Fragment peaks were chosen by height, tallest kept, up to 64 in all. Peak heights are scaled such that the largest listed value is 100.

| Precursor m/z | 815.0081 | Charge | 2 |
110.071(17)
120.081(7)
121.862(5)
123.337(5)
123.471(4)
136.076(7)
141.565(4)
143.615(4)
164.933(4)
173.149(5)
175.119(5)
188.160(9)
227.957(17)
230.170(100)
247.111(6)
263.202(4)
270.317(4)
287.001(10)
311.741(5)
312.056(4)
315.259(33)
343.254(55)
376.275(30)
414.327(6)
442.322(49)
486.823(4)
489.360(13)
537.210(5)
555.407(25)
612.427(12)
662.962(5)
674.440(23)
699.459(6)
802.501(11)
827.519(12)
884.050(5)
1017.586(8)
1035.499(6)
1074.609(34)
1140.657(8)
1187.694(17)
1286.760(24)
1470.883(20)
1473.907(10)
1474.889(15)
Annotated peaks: 376.275 is y_1+, 489.360 is y_2+, 674.440 is y_4+, 802.501 is y_5+, 1017.586 is y_7+, 1074.609 is y_8+, 1187.694 is y_9+, 1286.760 is y_10+, 343.254 is b_1+, 442.322 is b_2+, 555.407 is b_3+, 612.427 is b_4+, 699.459 is b_5+, 827.519 is b_6+, 1140.657 is b_9+, 315.259 is a_1+, 414.327 is a_2+, 230.170 is tag ion
ID: [TMT6plex]-IVLGSQQGQLK[TMT6plex]
Posterior probability: 99%
Other possibilities: none found
Precursor mass error: -0.6 ppm
Backbone bonds with an ion: 9 of 10
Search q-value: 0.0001
Observed mass: 1628.002 Da
Residues the ladder does not order: G8-Q9

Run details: Organism: Drosophila melanogaster. Conditions of this sample: material: embryos; time: 18-24 h after egg laying; extract: anti-HA immunoprecipitation; mixed conditions: BRWD3-HA IP and Oregon-R control IP, 3 replicates each. Cleavage enzyme: trypsin. Spectra from Orbitrap Fusion, fragmentation method HCD.